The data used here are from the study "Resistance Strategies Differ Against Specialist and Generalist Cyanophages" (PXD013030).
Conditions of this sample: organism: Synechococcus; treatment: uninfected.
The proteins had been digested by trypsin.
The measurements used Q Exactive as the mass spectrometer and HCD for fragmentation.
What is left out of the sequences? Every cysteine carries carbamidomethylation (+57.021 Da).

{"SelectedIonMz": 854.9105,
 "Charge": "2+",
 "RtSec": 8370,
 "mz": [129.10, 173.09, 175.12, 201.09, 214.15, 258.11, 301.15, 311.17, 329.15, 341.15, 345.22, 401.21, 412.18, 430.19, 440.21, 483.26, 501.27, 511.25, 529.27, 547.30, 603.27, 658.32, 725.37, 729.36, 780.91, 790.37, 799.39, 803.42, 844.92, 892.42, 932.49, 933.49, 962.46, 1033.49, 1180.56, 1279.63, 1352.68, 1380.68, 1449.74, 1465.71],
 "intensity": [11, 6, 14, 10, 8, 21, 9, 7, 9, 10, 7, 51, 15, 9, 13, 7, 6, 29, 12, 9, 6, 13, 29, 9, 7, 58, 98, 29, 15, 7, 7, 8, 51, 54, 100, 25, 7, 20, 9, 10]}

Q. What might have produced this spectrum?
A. AEGATVFAYPVSDPER
Confidence in the match: 0.99

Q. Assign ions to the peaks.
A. 1180.56 (y10+); 799.39 (y7+); 1033.49 (y9+); 962.46 (y8+); 401.21 (y3+); 511.25 (b6-H2O+); 1279.63 (y11+); 258.11 (b3+); 1380.68 (y12+); 412.18 (b5-H2O+); 175.12 (y1+); 658.32 (b7-H2O+); 529.27 (b6+); 201.09 (b2+); 430.19 (b5+); 729.36 (b8-H2O+); 301.15 (a4+); 329.15 (b4+); 892.42 (b9-H2O+); 501.27 (a6+); 603.27 (y5+); 173.09 (a2+)